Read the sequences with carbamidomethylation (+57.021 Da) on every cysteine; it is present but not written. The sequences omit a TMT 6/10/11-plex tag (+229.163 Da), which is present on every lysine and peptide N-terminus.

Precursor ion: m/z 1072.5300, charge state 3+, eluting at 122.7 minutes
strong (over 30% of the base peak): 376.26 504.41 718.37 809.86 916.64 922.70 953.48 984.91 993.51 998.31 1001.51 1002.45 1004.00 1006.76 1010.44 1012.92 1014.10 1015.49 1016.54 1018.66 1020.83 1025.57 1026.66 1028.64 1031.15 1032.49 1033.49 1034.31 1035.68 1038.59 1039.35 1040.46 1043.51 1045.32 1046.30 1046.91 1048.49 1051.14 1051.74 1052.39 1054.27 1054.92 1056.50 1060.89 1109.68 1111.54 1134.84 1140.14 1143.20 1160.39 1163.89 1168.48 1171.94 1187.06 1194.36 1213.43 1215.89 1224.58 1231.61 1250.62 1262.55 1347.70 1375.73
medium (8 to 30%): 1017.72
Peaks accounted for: 376.26 [y(1)], 504.41 [y(2)], 718.37 [y(4)], 809.86 [b(13)++], 993.51 [y(6)], 1001.51 [b(7)], 1034.31 [y(17)++], 1111.54 [b(19)++], 1262.55 [b(9)], 1375.73 [b(10)]
Hits:
1) LLEDGEDFNLGDALDSSNSM[Oxidation]QTIQK isolated at M+1 (60%)

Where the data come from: The sample was prepared from Homo sapiens. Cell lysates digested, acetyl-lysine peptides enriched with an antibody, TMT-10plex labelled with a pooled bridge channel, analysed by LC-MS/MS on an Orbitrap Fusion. Sample details: material: cells; health: high grade serous ovarian cancer; extract: acetyl-lysine peptide enrichment (acetylome); multiplexed conditions: cell line pairs (platinum-sensitive and resistant), carboplatin 8 h, 24 h or vehicle, plus bridge channel. Digestion protease: trypsin. Fragment spectra were generated by CID and measured on Orbitrap Fusion. Low-resolution MS/MS; allow 0.5 m/z on fragment masses.